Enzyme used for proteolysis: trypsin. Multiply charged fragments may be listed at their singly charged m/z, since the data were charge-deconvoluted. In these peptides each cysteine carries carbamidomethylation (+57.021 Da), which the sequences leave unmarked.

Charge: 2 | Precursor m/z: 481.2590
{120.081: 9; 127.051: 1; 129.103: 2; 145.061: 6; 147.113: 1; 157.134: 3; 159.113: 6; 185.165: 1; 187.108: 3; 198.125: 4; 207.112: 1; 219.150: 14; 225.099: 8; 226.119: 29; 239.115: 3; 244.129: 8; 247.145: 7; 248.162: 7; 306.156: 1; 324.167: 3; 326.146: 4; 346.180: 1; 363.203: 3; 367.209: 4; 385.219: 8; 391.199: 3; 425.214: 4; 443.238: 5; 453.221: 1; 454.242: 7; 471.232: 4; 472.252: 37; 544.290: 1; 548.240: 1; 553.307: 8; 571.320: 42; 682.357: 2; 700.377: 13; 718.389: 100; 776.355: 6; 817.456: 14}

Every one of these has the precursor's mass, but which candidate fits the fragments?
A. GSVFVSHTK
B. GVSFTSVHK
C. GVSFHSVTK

Answer: A (GSVFVSHTK).

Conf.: 99%
Fragment matches: {"120.081": "immonium F", "127.051": "b2-H2O", "129.103": "y1-H2O", "145.061": "b2", "147.113": "y1", "159.113": "internal SV-CO", "187.108": "internal SV", "219.150": "internal VF-CO", "225.099": "internal SH", "226.119": "b3-H2O", "239.115": "internal HT", "244.129": "b3", "247.145": "internal VF", "248.162": "y2", "306.156": "internal VSH-H2O", "324.167": "internal VSH", "326.146": "internal SHT", "363.203": "a4", "367.209": "y3-H2O", "385.219": "y3", "391.199": "b4", "425.214": "internal VSHT", "454.242": "y4-H2O", "471.232": "internal FVSH", "472.252": "y4", "553.307": "y5-H2O", "571.320": "y5", "700.377": "y6-H2O", "718.389": "y6", "817.456": "y7"}